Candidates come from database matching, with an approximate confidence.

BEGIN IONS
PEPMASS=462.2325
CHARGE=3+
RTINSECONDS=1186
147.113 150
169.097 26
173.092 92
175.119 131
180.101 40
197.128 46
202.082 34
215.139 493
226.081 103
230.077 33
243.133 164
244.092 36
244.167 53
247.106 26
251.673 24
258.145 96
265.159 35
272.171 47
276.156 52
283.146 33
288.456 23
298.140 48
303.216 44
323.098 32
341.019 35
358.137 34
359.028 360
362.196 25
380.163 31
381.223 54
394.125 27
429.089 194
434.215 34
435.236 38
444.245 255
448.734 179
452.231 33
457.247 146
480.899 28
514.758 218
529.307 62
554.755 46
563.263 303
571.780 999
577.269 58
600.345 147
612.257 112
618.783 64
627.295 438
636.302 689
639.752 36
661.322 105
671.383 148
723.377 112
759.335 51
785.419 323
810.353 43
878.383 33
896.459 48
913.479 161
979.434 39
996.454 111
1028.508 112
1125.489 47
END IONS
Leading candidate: LENDQNARPAEK
Conf.: 99%
Monoisotopic mass: 1383.6743 Da; Mass error: +1.0 ppm; Share of listed intensity explained: 69%; Backbone bonds with an ion: 10 of 11; Measured neutral mass: 1383.676 Da
Assignments:
y1: 147.113
y2: 276.156
y4: 444.245
y5: 600.345
y6: 671.383
y7: 785.419
y8: 913.479
y8^2: 457.247
y9: 1028.508
y9^2: 514.758
y10^2: 571.780
y11^2: 636.302
b2: 243.133
y2-H2O: 258.145
y8-NH3: 896.459
y8-NH3^2: 448.734
y10-NH3^2: 563.263
y11-H2O^2: 627.295
a2: 215.139
int(PA): 169.097
int(ND-CO): 202.082
int(EN-H2O): 226.081
int(ND): 230.077
int(EN): 244.092
int(PAE): 298.140
int(NDQ): 358.137

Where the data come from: The sample was prepared from Arabidopsis thaliana. The digesting enzyme was trypsin.